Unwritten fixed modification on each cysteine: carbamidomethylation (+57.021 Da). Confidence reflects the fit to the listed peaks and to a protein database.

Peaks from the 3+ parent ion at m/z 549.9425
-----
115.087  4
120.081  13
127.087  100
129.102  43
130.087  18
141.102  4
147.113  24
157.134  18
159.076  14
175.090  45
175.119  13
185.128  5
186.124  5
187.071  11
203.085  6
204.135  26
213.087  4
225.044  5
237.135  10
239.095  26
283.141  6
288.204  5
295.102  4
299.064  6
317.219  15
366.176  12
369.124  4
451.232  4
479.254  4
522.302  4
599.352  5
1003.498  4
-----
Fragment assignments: {"120.081": "immonium F", "129.102": "y1-H2O", "130.087": "y1-NH3", "147.113": "y1", "175.090": "a2", "186.124": "y2-H2O", "203.085": "b2", "204.135": "y2", "283.141": "internal-PGQ", "317.219": "y3", "599.352": "y6", "1003.498": "y9"}
Likeliest peptide: AMQTGRPCFPGQIGK - 90%
Monoisotopic mass: 1646.8021 Da | Precursor mass error: +2.2 ppm | Bond coverage: 6 of 14 | Protein match: UvrABC system protein C (uvrC, A0A4Y4B2Y4) | Measured neutral mass: 1646.806 Da

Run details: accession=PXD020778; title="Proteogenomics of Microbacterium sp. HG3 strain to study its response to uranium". organism=Microbacterium sp. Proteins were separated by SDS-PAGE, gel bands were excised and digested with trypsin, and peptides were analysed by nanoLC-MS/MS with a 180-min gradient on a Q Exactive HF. Experimental condition: strain: HG3. Peptides were generated by digestion with trypsin. What were the spectra measured on? Q Exactive HF.